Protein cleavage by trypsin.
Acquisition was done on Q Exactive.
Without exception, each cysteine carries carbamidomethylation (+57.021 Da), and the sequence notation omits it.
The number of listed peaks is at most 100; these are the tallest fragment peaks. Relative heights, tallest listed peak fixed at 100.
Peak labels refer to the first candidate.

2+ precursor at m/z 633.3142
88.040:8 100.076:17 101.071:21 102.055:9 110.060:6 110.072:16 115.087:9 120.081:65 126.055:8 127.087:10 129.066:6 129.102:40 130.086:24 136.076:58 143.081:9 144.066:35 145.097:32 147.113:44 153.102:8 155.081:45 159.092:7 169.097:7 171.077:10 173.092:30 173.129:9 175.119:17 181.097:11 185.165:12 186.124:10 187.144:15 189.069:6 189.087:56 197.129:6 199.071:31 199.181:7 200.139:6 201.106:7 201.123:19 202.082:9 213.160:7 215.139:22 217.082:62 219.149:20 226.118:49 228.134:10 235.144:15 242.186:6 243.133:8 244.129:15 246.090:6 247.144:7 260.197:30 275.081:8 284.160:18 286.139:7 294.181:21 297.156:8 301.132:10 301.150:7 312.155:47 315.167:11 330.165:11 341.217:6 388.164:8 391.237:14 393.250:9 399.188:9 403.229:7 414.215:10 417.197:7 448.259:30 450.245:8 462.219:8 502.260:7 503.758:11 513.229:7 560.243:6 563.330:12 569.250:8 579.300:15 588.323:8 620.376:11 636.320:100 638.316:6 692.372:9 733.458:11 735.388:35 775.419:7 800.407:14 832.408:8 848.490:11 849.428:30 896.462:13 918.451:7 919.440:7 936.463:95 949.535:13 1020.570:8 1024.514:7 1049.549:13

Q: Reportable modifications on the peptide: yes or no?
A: None to report.

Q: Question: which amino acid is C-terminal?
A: It is lysine (K).

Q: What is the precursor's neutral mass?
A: The calculation (m/z − 1.00728) × 2 returns 1264.614 Da.

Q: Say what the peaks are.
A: 147.113: y1 +K; 260.197: y2 +L; 391.237: y3 +M; 448.259: y4 +G; 579.300: y5 +M; 636.320: y6 +G; 735.388: y7 +V; 849.428: y8 +N; 936.463: y9 +S; 1049.549: y10 +I; 217.082: b2 +DT; 330.165: b3 +I; 417.197: b4 +S; 129.102: y1-H2O; 130.086: y1-NH3; 242.186: y2-H2O; 832.408: y8-NH3; 918.451: y9-H2O; 919.440: y9-NH3; 199.071: b2-H2O; 312.155: b3-H2O; 399.188: b4-H2O; 513.229: b5-H2O; 88.040: a1; 189.087: a2; 246.090: int(GMG); 301.150: int(SNV)

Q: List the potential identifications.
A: DTISNVGMGMLK (confidence 99%)
Looks chimeric with: ATAATDLNLVFK (2+), giving 173.092: b2; 244.129: b3; 294.181: y2; 315.167: b4; 393.250: y3; 620.376: y5; 733.458: y6; 848.490: y7; 949.535: y8; 1020.570: y9